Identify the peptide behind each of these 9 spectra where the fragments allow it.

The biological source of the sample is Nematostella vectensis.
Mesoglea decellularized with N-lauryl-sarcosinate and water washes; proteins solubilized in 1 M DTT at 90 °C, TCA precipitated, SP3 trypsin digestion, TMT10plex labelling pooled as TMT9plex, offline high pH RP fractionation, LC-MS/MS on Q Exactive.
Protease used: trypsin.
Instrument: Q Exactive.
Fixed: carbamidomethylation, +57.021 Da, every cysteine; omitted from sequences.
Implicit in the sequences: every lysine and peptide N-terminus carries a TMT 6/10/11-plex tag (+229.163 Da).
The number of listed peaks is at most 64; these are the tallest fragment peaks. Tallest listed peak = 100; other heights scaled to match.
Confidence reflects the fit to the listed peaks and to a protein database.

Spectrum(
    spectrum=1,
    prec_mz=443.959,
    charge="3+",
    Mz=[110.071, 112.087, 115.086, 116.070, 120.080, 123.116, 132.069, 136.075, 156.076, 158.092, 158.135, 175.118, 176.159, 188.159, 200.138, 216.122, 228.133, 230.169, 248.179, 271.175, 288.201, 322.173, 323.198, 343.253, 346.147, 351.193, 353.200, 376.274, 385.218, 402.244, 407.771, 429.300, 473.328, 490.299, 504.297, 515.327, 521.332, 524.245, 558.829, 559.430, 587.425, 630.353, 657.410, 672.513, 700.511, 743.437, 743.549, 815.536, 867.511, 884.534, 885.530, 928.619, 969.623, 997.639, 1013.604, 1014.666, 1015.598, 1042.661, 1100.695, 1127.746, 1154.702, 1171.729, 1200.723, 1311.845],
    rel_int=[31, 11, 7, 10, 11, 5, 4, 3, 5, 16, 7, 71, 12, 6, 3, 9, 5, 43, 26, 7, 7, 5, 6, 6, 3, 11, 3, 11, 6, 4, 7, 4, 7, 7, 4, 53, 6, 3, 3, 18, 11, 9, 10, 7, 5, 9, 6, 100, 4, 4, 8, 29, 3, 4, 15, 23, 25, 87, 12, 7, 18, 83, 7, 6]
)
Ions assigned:
y1: 175.118
y2: 288.201
y3: 402.244
y4: 515.327
y5: 630.353
y6: 743.437
b1: 587.425
b2: 700.511
b3: 815.536
b4: 928.619
b5: 1042.661
y1-NH3: 158.092
y2-NH3: 271.175
y3-NH3: 385.218
a1: 559.430
a2: 672.513
a5: 1014.666
internal-LN-CO: 200.138
internal-LN: 228.133
R-NH3 immonium: 112.087
cleaved tag: 230.169
Best candidate: KLDLNIR
Estimated probability: 95%
Not ruled out: none close
PTMs: only the fixed ones | Matched intensity: 55% | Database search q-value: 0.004 | Source protein: ZP domain-containing protein (NEMVEDRAFT_v1g211658, A7SFX2)

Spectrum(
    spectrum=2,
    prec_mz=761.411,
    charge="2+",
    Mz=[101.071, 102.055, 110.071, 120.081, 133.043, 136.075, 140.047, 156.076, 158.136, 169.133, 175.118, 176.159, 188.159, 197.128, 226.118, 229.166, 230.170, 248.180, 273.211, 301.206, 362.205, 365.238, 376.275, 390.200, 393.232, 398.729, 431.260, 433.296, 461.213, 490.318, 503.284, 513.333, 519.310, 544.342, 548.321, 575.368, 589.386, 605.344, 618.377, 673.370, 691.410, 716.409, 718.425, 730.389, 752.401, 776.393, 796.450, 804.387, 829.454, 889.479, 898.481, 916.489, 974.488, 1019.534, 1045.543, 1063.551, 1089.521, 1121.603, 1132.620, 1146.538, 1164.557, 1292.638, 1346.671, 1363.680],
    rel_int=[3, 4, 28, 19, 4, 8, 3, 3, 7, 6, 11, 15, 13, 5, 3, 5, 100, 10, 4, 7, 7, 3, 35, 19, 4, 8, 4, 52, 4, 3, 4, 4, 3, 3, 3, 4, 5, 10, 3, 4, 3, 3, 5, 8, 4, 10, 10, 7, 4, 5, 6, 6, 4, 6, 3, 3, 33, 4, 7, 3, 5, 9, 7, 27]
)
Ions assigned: -
Best candidate: none found

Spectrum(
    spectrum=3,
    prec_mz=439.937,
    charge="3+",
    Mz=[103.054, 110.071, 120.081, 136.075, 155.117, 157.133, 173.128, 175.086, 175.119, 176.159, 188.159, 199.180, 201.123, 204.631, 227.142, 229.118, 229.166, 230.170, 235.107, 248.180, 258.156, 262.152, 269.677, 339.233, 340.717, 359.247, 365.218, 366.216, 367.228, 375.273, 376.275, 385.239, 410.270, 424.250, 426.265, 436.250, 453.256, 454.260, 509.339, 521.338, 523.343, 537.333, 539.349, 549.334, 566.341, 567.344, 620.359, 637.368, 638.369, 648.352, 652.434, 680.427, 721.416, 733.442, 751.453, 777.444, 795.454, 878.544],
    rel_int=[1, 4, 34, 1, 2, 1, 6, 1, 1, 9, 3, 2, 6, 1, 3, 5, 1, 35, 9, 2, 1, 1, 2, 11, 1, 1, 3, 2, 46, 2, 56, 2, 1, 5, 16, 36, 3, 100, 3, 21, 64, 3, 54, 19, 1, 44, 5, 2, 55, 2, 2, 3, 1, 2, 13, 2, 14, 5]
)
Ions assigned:
y1: 376.275
y2: 523.343
y3: 638.369
y4: 751.453
b1: 367.228
b2: 454.260
b3: 567.344
b4: 680.427
b4 2+: 340.717
b5: 795.454
y1-NH3: 359.247
y3-H2O: 620.359
y4-H2O: 733.442
b2-H2O: 436.250
b3-H2O: 549.334
b5-H2O: 777.444
a1: 339.233
a2: 426.265
a3: 539.349
a4: 652.434
internal-SL-CO: 173.128
internal-SL: 201.123
internal-LD: 229.118
H immonium: 110.071
F immonium: 120.081
cleaved tag: 230.170
Best candidate: HSLLDFK
Estimated probability: 95%
Not ruled out: none close
PTMs: only the fixed ones | Matched intensity: 87% | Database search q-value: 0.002 | Source protein: PABS domain-containing protein (NEMVEDRAFT_v1g205902, A7S2S3)

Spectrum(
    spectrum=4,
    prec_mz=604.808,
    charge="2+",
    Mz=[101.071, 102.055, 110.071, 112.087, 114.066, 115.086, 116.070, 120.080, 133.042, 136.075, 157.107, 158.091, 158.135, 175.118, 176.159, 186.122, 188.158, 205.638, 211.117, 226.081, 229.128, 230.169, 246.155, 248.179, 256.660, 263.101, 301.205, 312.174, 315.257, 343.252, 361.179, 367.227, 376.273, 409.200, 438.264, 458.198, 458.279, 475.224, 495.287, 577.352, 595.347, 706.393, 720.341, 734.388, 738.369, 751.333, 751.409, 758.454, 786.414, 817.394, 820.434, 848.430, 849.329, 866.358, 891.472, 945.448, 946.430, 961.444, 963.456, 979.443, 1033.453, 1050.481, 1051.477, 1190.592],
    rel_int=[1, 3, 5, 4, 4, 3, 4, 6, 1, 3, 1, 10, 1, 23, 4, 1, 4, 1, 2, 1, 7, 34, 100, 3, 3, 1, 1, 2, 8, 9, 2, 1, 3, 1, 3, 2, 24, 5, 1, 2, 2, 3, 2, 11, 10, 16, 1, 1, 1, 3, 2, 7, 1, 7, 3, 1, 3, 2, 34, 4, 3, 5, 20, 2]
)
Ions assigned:
y1: 175.118
y2: 246.155
y3: 361.179
y4: 475.224
y6: 751.333
y7: 866.358
b1: 343.252
b2: 458.279
b4: 734.388
b5: 848.430
b6: 963.456
y1-H2O: 157.107
y1-NH3: 158.091
y2-NH3: 229.128
y4-NH3: 458.198
y7-NH3: 849.329
b6-H2O: 945.448
b6-NH3: 946.430
a1: 315.257
a3: 577.352
a4: 706.393
a5: 820.434
internal-DF: 263.101
E immonium: 102.055
R-NH3 immonium: 112.087
F immonium: 120.080
cleaved tag: 230.169
Best candidate: IDFENDAR
Estimated probability: 90%
Not ruled out: none close
PTMs: only the fixed ones | Matched intensity: 74% | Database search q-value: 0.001 | Source protein: Guanine nucleotide-binding protein G(O) subunit alpha (NEMVEDRAFT_v1g237532, A7SUS4)

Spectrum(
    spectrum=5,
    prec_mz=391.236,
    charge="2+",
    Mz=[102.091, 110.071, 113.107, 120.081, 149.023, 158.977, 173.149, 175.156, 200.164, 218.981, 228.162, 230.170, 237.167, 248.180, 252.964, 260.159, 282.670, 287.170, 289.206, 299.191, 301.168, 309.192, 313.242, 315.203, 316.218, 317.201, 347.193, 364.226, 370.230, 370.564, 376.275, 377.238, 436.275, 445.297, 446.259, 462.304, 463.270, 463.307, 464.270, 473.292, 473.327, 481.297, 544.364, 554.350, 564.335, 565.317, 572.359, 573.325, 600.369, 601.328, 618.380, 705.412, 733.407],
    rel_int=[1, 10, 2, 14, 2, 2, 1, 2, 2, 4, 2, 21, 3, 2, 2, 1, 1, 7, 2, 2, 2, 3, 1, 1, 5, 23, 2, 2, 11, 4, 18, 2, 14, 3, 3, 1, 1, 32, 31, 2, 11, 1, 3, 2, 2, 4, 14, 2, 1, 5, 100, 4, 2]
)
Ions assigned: -
Best candidate: none found

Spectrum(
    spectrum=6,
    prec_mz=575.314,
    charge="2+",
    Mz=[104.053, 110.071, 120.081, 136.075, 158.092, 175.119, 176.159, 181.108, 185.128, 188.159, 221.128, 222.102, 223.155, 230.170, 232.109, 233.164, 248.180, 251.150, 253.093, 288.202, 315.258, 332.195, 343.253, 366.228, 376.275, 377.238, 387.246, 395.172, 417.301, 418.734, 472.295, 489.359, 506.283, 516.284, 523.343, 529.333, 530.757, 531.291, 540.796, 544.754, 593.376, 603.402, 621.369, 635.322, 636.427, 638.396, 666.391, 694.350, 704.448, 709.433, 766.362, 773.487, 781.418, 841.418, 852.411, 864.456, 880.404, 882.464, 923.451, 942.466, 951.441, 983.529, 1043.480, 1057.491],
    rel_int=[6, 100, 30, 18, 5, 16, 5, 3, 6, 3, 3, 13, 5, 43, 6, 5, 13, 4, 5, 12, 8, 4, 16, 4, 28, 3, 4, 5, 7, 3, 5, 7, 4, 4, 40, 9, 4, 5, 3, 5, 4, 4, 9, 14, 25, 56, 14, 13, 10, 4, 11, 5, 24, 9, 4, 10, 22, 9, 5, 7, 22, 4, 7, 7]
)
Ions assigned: -
Best candidate: unidentified

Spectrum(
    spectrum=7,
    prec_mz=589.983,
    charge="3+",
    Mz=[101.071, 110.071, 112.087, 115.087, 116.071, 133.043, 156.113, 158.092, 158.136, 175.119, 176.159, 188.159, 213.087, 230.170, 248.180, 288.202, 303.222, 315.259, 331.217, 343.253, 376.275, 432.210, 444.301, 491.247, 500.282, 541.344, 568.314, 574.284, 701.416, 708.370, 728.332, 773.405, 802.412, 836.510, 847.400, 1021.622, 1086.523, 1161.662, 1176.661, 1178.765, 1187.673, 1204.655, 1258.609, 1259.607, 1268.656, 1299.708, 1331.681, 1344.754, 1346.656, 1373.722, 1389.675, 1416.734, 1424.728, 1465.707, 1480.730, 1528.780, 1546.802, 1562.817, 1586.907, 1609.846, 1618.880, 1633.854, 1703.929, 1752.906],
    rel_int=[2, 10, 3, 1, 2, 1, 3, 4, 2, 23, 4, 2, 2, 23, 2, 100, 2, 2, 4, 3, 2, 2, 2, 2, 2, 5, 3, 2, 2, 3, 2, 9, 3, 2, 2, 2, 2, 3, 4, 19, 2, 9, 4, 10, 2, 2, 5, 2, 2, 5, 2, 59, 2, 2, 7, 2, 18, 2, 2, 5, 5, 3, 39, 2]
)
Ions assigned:
y1: 175.119
y2: 288.202
y4: 500.282
b1: 331.217
b2: 491.247
b6: 1268.656
b8: 1480.730
y1-NH3: 158.092
y9-CH4SO: 1373.722
b3-CH4SO: 574.284
b5-CH4SO: 847.400
b6-CH4SO: 1204.655
b8-CH4SO: 1416.734
a1: 303.222
R-NH3 immonium: 112.087
C(cam) immonium: 133.043
cleaved tag: 230.170
Best candidate: TCM[Oxidation]LCKPDIR
Estimated probability: 65%
Not ruled out: none close

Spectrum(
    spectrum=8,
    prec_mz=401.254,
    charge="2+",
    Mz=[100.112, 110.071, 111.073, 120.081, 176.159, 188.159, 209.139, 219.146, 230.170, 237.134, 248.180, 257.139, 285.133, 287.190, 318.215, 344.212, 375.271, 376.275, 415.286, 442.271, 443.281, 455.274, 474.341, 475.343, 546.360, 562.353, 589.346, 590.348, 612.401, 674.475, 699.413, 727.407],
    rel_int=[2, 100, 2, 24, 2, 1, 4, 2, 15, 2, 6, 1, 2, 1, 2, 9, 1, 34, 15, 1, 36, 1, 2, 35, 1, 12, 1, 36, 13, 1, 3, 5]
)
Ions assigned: -
Best candidate: no reliable match

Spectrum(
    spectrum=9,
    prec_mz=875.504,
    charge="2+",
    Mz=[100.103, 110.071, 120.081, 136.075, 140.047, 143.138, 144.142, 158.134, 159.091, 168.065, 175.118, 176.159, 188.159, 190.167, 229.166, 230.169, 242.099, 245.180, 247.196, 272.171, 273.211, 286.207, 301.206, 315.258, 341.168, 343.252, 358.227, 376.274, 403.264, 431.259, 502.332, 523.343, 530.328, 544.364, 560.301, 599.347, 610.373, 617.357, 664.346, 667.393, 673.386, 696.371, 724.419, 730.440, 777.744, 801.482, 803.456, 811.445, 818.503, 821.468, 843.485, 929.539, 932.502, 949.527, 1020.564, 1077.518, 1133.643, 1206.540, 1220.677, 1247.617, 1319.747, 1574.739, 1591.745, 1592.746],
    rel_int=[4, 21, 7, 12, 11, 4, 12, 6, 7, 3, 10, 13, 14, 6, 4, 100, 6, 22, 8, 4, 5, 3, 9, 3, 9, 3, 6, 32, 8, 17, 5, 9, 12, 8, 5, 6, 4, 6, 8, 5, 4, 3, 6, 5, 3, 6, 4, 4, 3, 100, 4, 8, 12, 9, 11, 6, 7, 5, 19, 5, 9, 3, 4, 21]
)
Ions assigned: -
Best candidate: unknown